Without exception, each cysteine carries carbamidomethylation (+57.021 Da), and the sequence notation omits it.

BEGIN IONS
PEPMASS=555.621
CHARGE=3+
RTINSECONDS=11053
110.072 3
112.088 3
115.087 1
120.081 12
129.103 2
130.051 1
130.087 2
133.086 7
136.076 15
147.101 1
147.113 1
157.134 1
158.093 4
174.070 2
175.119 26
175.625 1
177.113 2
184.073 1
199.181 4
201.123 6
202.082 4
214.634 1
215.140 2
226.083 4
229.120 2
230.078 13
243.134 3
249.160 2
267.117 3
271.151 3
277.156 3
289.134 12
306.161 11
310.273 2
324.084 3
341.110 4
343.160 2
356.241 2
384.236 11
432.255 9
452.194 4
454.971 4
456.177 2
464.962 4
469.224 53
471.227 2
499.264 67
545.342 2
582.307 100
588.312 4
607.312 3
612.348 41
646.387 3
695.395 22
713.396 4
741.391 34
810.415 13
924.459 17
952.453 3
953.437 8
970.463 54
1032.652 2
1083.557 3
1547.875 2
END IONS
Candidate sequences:
1. RNLDLENDILYMR (confidence 99%)
Elemental formula: C71H117N21O23S
Calculated monoisotopic mass: 1663.8352 Da
Cleavages seen: 11 of 12
Protein match: Centrosomal protein of 290 kDa (CEP290, O15078)
Location: 1992-2004
Protein's organism: Homo sapiens
Order not shown by the fragments: R1-N2
Peak labels: R-NH3 immonium = 112.088, Y immonium = 136.076, y1-NH3+ = 158.093, y1+ = 175.119, internal LD-CO = 201.123, internal ND-CO = 202.082, internal LE-CO = 215.140, internal LD = 229.120, internal ND = 230.078, internal LE = 243.134, internal LY-CO = 249.160, b2+ = 271.151, internal LY = 277.156, y2-NH3+ = 289.134, y2+ = 306.161, internal NLD = 343.160, a3+ = 356.241, b3+ = 384.236, y3-NH3+ = 452.194, y3+ = 469.224, b4+ = 499.264, y4+ = 582.307, b5+ = 612.348, y5+ = 695.395, a6+ = 713.396, b6+ = 741.391, y6+ = 810.415, y7+ = 924.459, b8-H2O+ = 952.453, b8-NH3+ = 953.437, b8+ = 970.463

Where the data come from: Sample organism: Homo sapiens. Experimental condition: strain: HEK293T; material: cells; method: Q Exactive, data-dependent MS/MS. Proteins were subjected to digestion with trypsin. Fragmented by HCD.